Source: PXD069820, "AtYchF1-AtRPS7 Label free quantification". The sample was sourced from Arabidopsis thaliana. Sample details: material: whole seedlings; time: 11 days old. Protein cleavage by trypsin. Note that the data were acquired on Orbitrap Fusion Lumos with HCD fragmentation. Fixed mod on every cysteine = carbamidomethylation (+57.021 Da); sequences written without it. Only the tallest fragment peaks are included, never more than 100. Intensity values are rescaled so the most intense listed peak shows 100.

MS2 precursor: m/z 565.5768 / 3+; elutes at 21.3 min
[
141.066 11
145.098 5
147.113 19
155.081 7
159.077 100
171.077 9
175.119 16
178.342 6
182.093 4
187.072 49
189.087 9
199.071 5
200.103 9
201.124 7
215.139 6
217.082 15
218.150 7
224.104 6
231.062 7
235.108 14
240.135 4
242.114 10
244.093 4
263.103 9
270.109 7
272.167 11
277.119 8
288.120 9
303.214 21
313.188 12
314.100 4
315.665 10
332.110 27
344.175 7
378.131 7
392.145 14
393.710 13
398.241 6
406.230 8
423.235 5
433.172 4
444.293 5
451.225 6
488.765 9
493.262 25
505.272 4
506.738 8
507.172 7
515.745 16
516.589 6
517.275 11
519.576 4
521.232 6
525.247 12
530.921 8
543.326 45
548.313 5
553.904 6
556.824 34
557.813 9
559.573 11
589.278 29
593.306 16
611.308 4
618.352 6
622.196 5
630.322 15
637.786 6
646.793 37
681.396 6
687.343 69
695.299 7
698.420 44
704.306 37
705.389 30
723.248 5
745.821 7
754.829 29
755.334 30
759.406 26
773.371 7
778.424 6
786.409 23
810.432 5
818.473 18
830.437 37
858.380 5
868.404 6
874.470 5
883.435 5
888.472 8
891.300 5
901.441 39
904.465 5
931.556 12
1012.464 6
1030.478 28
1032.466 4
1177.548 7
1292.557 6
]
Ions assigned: 147.113 y1, 218.150 y2, 406.230 y4, 493.262 y5, 630.322 y6, 315.665 y6 2+, 687.343 y7, 344.175 y7 2+, 786.409 y8, 393.710 y8 2+, 901.441 y9, 451.225 y9 2+, 1030.478 y10, 515.745 y10 2+, 1177.548 y11, 589.278 y11 2+, 646.793 y12 2+, 704.306 y13 2+, 754.829 y14 2+, 187.072 b2, 288.120 b3, 201.124 y2-NH3, 883.435 y9-H2O, 1012.464 y10-H2O, 506.738 y10-H2O 2+, 637.786 y12-H2O 2+, 695.299 y13-H2O 2+, 745.821 y14-H2O 2+, 270.109 b3-H2O, 891.300 b8-H2O, 159.077 a2, 559.573 precursor-H2O 3+, 171.077 internal ST-H2O, 189.087 internal ST, 199.071 internal TD-H2O, 217.082 internal TD, 231.062 internal DD, 235.108 internal DF-CO, 263.103 internal DF, 277.119 internal FE, 314.100 internal TDD-H2O, 332.110 internal TDD, 378.131 internal DDF, 392.145 internal DFE, 507.172 internal DDFE, 755.334 y14 2+ M+1
Assignment: DATDDFEDVGHSSTAK, 0.99
Mods: none; Formula: C69H103N19O31; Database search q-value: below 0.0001; Protein: Cytochrome B5 isoform D (CYTB5-D, Q9ZWT2); Position in protein: 54-69; Species: Arabidopsis thaliana; Measured neutral mass: 1693.709 Da
Another precursor seems to contribute: KIIGATNPAASEPGTIR, charge 3, m/z 565.98; its peaks: 175.119 y1, 543.326 y5, 698.420 b7, 759.406 y7, 830.437 y8